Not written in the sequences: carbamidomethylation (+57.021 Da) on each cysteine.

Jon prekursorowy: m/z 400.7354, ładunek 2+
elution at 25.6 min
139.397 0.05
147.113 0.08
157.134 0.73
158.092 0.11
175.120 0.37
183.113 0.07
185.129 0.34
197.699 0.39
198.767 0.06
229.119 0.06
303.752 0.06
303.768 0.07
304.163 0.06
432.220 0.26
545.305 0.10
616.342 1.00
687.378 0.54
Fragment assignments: y1 175.120, y2 304.163, y3 432.220, y4 545.305, y5 616.342, y6 687.378, b2 185.129, y1-NH3 158.092, a2 157.134
Ranked matches:
* LAALQER (very high)
Modifications: none | Mass error: +1.3 ppm

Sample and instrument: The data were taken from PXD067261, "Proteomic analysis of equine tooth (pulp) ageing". The sample is from Equus caballus. Protein digestion was performed with trypsin. What were the spectra measured on? Q Exactive HF.